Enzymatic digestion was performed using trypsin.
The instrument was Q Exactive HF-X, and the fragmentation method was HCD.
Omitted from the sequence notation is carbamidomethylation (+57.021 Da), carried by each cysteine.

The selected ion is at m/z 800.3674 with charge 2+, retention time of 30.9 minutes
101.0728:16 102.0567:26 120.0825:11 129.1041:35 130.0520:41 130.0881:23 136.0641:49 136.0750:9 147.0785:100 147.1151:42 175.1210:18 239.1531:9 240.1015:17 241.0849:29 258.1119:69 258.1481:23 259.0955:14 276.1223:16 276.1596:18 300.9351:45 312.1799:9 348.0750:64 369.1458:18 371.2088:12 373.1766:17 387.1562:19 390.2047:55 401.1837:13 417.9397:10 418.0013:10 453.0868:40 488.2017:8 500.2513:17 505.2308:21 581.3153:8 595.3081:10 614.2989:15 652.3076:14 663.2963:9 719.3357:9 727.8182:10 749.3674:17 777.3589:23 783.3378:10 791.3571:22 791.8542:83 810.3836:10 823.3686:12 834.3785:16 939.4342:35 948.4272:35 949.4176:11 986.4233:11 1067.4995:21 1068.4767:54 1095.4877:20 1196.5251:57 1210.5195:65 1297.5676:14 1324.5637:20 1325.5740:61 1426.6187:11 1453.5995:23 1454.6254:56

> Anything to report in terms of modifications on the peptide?
No, there is none to report.

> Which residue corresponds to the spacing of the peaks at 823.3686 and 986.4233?
The match is tyrosine (Y): gap 163.0547, residue mass 163.0633.

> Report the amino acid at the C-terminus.
That is lysine (K).

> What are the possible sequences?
{"VRDENYGNFDNEK": "99%"}

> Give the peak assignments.
791.8542 → parent-17^2
1210.5195 → b10
390.2047 → y3
147.1151 → y1
948.4272 → b8
129.1041 → y1-18
102.0567 → immonium E
130.0881 → y1-17
258.1481 → y2-18
1453.5995 → b12
777.3589 → b6
791.3571 → parent-18^2
505.2308 → y4
1067.4995 → a9
1095.4877 → b9
1324.5637 → b11
276.1596 → y2
500.2513 → b4
749.3674 → a6
373.1766 → y3-17
834.3785 → b7
614.2989 → b5
652.3076 → y5
401.1837 → internal RDE
823.3686 → y7
371.2088 → b3
120.0825 → immonium F
986.4233 → y8
136.0750 → immonium Y
239.1531 → b2-17
488.2017 → y4-17

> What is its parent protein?
Transglutaminase family protein (RAK27_00225, A0AAW9JTR6, Carnobacterium maltaromaticum), residues 119 to 131.

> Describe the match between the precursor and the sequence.
Theoretical m/z = 800.3553, thus error = +15.1 ppm.